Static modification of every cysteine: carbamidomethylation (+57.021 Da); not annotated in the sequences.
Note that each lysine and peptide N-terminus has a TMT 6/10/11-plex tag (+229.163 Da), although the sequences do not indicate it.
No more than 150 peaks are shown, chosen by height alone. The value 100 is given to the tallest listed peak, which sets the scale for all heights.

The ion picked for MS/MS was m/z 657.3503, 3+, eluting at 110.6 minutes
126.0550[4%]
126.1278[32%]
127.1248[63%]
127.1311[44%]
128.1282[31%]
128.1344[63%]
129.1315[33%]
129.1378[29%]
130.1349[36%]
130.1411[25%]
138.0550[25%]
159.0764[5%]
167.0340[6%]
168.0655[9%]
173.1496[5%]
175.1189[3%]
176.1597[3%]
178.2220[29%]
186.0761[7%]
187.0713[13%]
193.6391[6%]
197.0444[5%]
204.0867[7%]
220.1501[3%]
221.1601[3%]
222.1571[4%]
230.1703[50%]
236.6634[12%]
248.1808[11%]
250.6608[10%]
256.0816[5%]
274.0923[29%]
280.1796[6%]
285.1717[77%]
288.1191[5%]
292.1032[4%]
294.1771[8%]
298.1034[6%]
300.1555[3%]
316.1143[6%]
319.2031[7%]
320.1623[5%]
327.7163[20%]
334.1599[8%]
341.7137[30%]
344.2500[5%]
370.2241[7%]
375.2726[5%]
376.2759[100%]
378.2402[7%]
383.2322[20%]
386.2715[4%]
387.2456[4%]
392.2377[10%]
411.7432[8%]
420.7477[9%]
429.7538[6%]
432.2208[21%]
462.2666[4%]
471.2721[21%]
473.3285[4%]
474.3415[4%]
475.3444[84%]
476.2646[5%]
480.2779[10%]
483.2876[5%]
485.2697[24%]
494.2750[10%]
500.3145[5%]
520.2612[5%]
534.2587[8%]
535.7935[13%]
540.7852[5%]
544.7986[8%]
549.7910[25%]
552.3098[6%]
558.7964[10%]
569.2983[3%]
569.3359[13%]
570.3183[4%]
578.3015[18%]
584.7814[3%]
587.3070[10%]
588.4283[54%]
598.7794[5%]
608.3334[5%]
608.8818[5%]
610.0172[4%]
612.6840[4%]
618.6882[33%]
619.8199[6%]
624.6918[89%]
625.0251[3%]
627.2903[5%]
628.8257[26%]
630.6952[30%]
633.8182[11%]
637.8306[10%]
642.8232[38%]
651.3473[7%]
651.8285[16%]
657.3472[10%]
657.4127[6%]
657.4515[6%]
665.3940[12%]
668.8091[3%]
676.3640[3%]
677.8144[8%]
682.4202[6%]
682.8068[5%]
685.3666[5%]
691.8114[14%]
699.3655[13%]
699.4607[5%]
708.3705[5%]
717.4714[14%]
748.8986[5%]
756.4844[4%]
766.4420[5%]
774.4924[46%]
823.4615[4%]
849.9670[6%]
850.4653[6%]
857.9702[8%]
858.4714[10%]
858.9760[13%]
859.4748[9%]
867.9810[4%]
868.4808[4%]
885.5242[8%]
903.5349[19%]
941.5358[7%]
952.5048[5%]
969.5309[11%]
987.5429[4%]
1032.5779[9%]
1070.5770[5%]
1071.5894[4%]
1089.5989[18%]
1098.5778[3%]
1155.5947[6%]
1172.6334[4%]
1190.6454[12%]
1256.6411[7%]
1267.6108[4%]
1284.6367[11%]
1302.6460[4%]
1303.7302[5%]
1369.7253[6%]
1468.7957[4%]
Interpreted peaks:
  126.1278 reporter
  127.1248 reporter
  127.1311 reporter
  128.1282 reporter
  128.1344 reporter
  129.1315 reporter
  129.1378 reporter
  130.1349 reporter
  130.1411 reporter
  159.0764 internal TG
  187.0713 internal GE
  193.6391 b1++
  230.1703 cleaved tag
  250.6608 b2++
  285.1717 b3-H3PO4++
  288.1191 internal TGE
  298.1034 internal GEE-H2O
  300.1555 internal GEL
  316.1143 internal GEE
  334.1599 b3++
  341.7137 b4-H3PO4++
  376.2759 y1
  386.2715 b1
  392.2377 b5-H3PO4++
  420.7477 b6-H3PO4++
  432.2208 b5-H2O++
  475.3444 y2
  483.2876 b2-NH3
  485.2697 b7-H3PO4++
  500.3145 b2
  534.2587 b7++
  549.7910 b8-H3PO4++
  569.3359 b3-H3PO4
  578.3015 b9-H3PO4++
  588.4283 y3
  598.7794 b8++
  624.6918 parent-H3PO4+++
  625.0251 parent-H3PO4+++ iso1
  627.2903 b9++
  642.8232 b10-H3PO4++
  651.3473 parent-H2O+++
  657.3472 parent+++
  682.4202 b4-H3PO4
  682.8068 b10-H2O++
  691.8114 b10++
  699.3655 b11-H3PO4++
  699.4607 y4-H2O
  717.4714 y4
  748.8986 b12-H3PO4++
  756.4844 y5-H2O
  774.4924 y5
  885.5242 y6-H2O
  903.5349 y6
  969.5309 b7-H3PO4
  1032.5779 y7
  1089.5989 y8
  1098.5778 b8-H3PO4
  1155.5947 b9-H3PO4
  1172.6334 y9-H2O
  1190.6454 y9
  1284.6367 b10-H3PO4
  1303.7302 y10
Sequences that fit:
- RNS(ph)LTGEEGELVK: very high, 99%
Mods: phosphorylation on S3
Theoretical neutral mass: 1969.0287 Da
Bonds covered: 12 of 12
From protein: Sphingosine-1-phosphate phosphatase 1 (Sgpp1, Q9JI99)
Taxon: Mus musculus

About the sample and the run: Sample: Mus musculus. Sample conditions: strain: mouse embryonic fibroblasts; material: cells; medium: 25 mM glucose medium; extract: Fe-NTA phosphopeptide enrichment; mixed genotypes: IRE1 knockout and IRE1 knockout with IRE1-HA re-expression. Proteins were subjected to digestion with trypsin. Which instrument and fragmentation? Orbitrap Fusion Lumos and HCD.